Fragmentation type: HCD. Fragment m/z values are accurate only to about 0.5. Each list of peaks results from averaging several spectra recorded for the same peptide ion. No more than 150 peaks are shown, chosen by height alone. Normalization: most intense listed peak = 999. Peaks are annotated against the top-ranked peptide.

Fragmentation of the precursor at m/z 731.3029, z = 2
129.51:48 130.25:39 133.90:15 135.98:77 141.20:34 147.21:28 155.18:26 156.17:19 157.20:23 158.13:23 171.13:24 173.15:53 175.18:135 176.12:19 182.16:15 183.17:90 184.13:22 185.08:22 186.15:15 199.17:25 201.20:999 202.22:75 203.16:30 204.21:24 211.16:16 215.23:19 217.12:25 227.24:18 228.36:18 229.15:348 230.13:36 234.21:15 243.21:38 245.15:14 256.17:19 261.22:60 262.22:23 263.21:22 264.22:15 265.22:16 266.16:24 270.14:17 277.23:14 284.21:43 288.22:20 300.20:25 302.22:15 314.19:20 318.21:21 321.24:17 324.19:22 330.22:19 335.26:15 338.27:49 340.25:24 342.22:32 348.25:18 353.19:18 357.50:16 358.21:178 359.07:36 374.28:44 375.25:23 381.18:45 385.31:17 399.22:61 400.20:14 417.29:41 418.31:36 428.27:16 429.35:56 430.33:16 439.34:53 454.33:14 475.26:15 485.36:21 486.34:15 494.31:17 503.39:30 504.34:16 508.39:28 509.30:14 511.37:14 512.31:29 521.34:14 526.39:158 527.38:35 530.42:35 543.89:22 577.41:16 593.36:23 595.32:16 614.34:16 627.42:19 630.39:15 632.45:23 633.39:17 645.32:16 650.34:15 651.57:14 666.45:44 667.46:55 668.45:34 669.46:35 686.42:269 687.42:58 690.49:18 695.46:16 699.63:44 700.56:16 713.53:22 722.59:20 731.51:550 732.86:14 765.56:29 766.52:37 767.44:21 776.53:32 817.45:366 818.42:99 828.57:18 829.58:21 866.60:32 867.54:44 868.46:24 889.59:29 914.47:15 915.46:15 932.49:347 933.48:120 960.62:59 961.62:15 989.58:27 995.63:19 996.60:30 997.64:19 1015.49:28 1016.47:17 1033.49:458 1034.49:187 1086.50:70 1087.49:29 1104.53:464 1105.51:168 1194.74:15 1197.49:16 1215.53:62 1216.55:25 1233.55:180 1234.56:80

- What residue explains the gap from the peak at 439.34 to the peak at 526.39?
  Taking the difference yields 87.05, in agreement with serine (S), residue mass 87.03.

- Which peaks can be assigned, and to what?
  157.20 is y1-18, 175.18 is y1, 201.20 is a2, 229.15 is b2, 338.27 is y2, 340.25 is b3-18, 358.21 is b3, 359.07 is b3 13C, 429.35 is b4, 430.33 is b4 13C, 439.34 is y3, 512.31 is b5-18, 526.39 is y4, 527.38 is y4 13C, 530.42 is b5, 686.42 is y5, 687.42 is y5 13C, 776.53 is b7, 817.45 is y6, 818.42 is y6 13C, 932.49 is y7, 933.48 is y7 13C, 1015.49 is y8-18, 1033.49 is y8, 1034.49 is y8 13C, 1086.50 is y9-18, 1104.53 is y9, 1105.51 is y9 13C, 1215.53 is y10-18, 1233.55 is y10, 1234.56 is y10 13C

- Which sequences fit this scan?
  DLEATDMC[Carbamidomethyl]STYR [99%]